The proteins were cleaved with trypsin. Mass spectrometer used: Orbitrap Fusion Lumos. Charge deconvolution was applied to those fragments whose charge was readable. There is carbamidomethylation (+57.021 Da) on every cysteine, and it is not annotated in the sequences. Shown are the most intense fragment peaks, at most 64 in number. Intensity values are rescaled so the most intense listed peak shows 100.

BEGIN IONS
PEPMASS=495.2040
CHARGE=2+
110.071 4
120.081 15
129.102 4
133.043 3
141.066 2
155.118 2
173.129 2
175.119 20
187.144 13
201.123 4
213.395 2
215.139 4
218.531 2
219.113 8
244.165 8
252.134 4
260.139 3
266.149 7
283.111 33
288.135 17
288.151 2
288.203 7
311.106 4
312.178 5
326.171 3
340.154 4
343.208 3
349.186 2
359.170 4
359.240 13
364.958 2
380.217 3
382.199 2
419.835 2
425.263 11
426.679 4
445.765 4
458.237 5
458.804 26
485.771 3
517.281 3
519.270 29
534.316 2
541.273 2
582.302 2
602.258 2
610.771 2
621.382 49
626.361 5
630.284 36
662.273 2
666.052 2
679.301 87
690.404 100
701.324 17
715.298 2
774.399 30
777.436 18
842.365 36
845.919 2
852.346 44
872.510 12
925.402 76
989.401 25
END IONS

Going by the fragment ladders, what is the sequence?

Given a precursor m/z of 495.2040 and a charge of 2+, the neutral mass equals 988.393 Da.

The y ions, taken from the C-terminus, build up from water plus a proton (19.018):
y1 175.119: +156.101 = R
y2 288.203: +113.084 = L/I
y3 359.240: +71.037 = A
y4 519.270: +160.030 = C(+57.02)
y5 679.301: +160.031 = C(+57.02)
y6 842.365: +163.064 = Y
What remains between the final y ion and the whole peptide (MH+)? 147.04 = M(+15.99)

The spectrum matches M[Oxidation]YCCALR, whose calculated mass is 988.393 Da. Caveat: nothing in these steps tells L from I.

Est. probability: 99%
Interpreted peaks:
ion	m/z
y1	175.119
y2	288.203
y3	359.240
y4	519.270
y4++	260.139
y5	679.301
y5++	340.154
y6	842.365
b2	311.106
y5-NH3	662.273
a2	283.111
precursor	989.401
immonium C(cam)	133.043